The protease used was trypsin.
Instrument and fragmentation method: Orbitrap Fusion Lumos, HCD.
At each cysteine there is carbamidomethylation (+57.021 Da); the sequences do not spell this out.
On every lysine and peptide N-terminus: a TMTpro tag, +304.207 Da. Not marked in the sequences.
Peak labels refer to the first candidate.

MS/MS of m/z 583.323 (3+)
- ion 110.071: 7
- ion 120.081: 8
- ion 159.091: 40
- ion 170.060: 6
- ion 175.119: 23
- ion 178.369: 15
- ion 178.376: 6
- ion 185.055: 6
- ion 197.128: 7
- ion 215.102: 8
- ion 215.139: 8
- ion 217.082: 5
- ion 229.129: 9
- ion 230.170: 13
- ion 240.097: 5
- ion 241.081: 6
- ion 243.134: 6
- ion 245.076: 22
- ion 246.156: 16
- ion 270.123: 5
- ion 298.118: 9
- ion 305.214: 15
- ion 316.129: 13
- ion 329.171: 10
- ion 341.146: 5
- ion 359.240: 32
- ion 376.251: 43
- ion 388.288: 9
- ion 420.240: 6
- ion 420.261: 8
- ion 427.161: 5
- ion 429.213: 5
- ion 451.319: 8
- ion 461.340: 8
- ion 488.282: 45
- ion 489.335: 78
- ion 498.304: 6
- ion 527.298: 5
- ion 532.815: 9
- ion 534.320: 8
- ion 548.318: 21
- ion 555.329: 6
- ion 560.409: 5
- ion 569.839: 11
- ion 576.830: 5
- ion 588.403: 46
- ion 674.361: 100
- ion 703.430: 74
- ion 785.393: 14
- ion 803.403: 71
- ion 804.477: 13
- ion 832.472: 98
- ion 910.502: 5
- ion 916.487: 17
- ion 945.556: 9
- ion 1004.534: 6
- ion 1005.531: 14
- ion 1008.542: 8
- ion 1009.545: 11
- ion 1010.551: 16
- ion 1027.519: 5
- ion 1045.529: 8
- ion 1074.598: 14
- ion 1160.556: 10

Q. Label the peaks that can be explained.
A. 175.119 [y1 +R], 246.156 [y2 +A], 359.240 [y3 +I], 488.282 [y4 +E], 674.361 [y5 +W], 803.403 [y6 +E], 916.487 [y7 +L], 1045.529 [y8 +E], 1160.556 [y9 +D], 376.251 [b1 +A], 489.335 [b2 +L], 588.403 [b3 +V], 703.430 [b4 +D], 832.472 [b5 +E], 945.556 [b6 +L], 1074.598 [b7 +E], 229.129 [y2-NH3], 329.171 [y5-NH3^2], 785.393 [y6-H2O], 1027.519 [y8-H2O], 461.340 [a2], 560.409 [a3], 804.477 [a5], 215.102 [int. VD], 215.139 [int. EL-CO], 217.082 [int. DE-CO], 243.134 [int. EL], 245.076 [int. DE], 298.118 [int. EW-H2O], 316.129 [int. EW], 429.213 [int. LEW], 159.091 [imm(W)], 305.214 [whole tag]

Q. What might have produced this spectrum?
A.
- ALVDELEWEIAR, almost certain, 99%

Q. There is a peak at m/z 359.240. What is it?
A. Peak m/z 359.240 -> y3: the last 3 residues (IAR), charge 1+.

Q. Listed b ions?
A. b1, b2, b3, b4, b5, b6 and b7.